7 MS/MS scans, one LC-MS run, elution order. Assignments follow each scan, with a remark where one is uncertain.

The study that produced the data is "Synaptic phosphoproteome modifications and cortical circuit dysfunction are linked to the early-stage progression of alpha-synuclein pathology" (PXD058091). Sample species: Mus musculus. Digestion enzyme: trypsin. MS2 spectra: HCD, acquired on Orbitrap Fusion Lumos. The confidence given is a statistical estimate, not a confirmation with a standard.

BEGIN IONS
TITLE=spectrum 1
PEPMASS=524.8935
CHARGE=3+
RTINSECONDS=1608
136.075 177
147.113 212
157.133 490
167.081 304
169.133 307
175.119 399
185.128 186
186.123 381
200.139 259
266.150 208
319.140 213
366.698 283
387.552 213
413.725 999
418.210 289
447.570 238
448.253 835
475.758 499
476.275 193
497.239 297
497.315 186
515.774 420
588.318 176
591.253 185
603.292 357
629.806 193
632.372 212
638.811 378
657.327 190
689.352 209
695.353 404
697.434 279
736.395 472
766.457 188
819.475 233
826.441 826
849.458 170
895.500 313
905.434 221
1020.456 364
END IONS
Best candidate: ESS(+79.97)PVPS(+79.97)PTLDRK
Chance of being right: 0.75
Alternatives: ES(+79.97)SPVPS(+79.97)PTLDRK - 0.15
The fragments leave the site open.
Species: Mus musculus
Marked peaks for the leading candidate:
ion	m/z
y1	147.113
y8-H3PO4(2+)	448.253
y8(2+)	497.239
y11-H3PO4(2+)	629.806
y5	632.372
y8-H3PO4	895.500

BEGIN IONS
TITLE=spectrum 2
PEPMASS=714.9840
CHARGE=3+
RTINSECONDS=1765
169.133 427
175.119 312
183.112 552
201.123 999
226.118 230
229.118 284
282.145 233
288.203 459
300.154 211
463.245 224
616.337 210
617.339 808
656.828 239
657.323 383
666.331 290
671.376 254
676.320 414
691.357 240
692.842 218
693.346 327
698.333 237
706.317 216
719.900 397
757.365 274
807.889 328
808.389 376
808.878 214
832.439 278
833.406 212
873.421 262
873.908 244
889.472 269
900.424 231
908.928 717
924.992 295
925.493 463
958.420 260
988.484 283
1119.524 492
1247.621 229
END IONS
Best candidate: EVAMTEHKMS(+79.97)VEEVC(+57.02)RK
Chance of being right: 0.99
Chemical formula: C84H144N25O32PS3
Cleavages seen: 4 of 16
Species: Mus musculus
Marked peaks:
ion	m/z
a2	201.123
b2	229.118
b3-H2O	282.145
b3	300.154
y3	463.245
y5	691.357
y11-H3PO4(2+)	692.842
y11-H3PO4(2+) M+1	693.346
y12-H3PO4(2+)	757.365
y13-H3PO4(2+)	807.889
y13-H3PO4(2+) M+1	808.389
y14-H3PO4(2+)	873.421
y15-H3PO4(2+)	908.928
y8-H3PO4	988.484
y9-H3PO4	1119.524
y10-H3PO4	1247.621

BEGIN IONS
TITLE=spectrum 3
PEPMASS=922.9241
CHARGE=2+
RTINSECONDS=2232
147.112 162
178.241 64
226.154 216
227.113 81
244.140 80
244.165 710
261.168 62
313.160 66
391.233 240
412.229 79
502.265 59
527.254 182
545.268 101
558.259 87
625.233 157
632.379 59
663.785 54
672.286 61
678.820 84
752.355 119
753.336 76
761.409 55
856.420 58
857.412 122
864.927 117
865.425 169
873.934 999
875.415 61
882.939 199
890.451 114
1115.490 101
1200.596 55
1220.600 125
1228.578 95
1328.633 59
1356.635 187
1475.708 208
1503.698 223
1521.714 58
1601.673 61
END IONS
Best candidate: SRS(+79.97)VDKSDEELQFPK
Chance of being right: 0.95
Chemical formula: C75H122N21O31P
Cleavages seen: 10 of 14
Species: Mus musculus
Marked peaks:
ion	m/z
y1	147.112
y2-H2O	226.154
b2-NH3	227.113
b2	244.140
y2	244.165
b3-H3PO4	313.160
y3	391.233
b4-H3PO4	412.229
y4-NH3	502.265
b5-H3PO4	527.254
b10-H3PO4(2+)	558.259
b5	625.233
y5	632.379
b11(2+)	663.785
b12-H3PO4(2+)	678.820
b13-H3PO4(2+)	752.355
b6	753.336
y6	761.409
b8-H3PO4	857.412
parent-H3PO4(2+)	873.934
y7	890.451
b10-H3PO4	1115.490
y10	1220.600
b11-H3PO4	1228.578
b12-H3PO4	1356.635
b13-H3PO4	1503.698
b13	1601.673

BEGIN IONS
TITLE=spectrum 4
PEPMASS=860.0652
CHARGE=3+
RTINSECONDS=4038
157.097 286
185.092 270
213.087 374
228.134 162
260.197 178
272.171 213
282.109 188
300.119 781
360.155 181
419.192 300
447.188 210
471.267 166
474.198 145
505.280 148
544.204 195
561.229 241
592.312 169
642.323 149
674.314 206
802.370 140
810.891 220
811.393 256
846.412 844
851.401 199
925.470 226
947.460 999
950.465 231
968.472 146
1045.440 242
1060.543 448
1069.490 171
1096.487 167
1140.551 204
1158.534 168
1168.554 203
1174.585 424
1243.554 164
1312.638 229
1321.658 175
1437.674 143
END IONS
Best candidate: DRASPAAAEEAVPEWASC(+57.02)LKS(+79.97)PR
Chance of being right: 0.50
Alternatives: DRASPAAAEEAVPEWAS(+79.97)C(+57.02)LKSPR - 0.10
The fragments leave the site open.
Marked peaks for the leading candidate:
ion	m/z
y2	272.171
b9-H2O	851.401
b11	1069.490
b12	1168.554
y11-H3PO4	1312.638

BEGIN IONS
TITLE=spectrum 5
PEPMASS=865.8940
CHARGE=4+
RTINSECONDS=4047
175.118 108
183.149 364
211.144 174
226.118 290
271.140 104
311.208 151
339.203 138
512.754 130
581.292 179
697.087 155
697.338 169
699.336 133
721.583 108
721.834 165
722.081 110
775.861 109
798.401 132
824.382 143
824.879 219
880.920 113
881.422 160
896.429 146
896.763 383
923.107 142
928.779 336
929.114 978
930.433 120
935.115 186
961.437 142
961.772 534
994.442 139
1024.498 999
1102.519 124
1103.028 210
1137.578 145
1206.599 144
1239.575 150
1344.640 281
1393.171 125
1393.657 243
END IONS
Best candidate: AAAGPLPPIS(+79.97)ADTRDQFGSSHS(+79.97)LPEVQQHMR
Chance of being right: 0.15
Alternatives: AAAGPLPPISADTRDQFGS(+79.97)SHS(+79.97)LPEVQQHMR - 0.15; AAAGPLPPISADTRDQFGSS(+79.97)HS(+79.97)LPEVQQHMR - 0.10; AAAGPLPPISADT(+79.97)RDQFGSSHS(+79.97)LPEVQQHMR - 0.05
The fragments leave the site open.
Marked peaks for the leading candidate:
ion	m/z
y1	175.118
internal AGP	226.118
b4	271.140
internal AGPL	339.203
y8(2+)	512.754
y5	699.336
y6	798.401
y8	1024.498
y9	1137.578
y10-H3PO4	1206.599

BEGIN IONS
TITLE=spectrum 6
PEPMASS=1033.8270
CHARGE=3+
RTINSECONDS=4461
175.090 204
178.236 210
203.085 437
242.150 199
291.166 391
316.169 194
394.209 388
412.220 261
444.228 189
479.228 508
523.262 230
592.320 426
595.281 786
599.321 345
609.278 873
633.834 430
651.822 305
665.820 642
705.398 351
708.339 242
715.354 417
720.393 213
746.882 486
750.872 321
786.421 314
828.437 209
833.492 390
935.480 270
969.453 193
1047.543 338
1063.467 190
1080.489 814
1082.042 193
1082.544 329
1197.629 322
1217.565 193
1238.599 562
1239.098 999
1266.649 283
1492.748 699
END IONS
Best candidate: MAIQVDKFNFESVPES(+79.97)PGEKGHFANLK
Chance of being right: 0.90
Chemical formula: C136H208N35O44PS
Cleavages seen: 6 of 26
Species: Mus musculus
Marked peaks:
ion	m/z
a2	175.090
b2	203.085
b3	316.169
internal PGEK	412.220
b4	444.228
y11(2+)	599.321
y12-H3PO4(2+)	633.834
y14-H3PO4(2+)	746.882
b7	786.421
b9	1047.543
y11	1197.629
y12-H3PO4	1266.649
y14-H3PO4	1492.748

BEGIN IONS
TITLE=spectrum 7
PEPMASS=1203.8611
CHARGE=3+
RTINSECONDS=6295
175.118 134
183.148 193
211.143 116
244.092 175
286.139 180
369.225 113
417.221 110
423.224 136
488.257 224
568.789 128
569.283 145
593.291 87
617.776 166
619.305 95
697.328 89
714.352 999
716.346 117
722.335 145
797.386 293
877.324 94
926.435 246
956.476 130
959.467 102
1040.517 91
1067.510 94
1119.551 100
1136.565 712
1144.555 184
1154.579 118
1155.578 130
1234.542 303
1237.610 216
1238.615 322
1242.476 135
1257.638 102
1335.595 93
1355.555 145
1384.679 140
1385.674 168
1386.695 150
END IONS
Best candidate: LTYSQEMC(+57.02)DNIQDMLGDLFTPIET(+79.97)PEAQNR
Chance of being right: 0.90
Chemical formula: C149H234N39O57PS3
Cleavages seen: 10 of 29
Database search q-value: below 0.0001
Species: Mus musculus
Marked peaks:
ion	m/z
y1	175.118
internal PI-CO	183.148
internal PI	211.143
internal QD	244.092
internal LGD	286.139
y3	417.221
y4	488.257
y10-H3PO4(2+)	568.789
b5	593.291
y10(2+)	617.776
y11-H3PO4(2+)	619.305
y6-NH3	697.328
y6	714.352
b6	722.335
y7-H3PO4	797.386
y8-H3PO4	926.435
y10-H3PO4	1136.565
y10	1234.542
y11-H3PO4	1237.610
y11-H3PO4 M+1	1238.615
b10	1242.476
y11	1335.595
b11	1355.555
y12-H3PO4	1384.679
y12-H3PO4 M+1	1385.674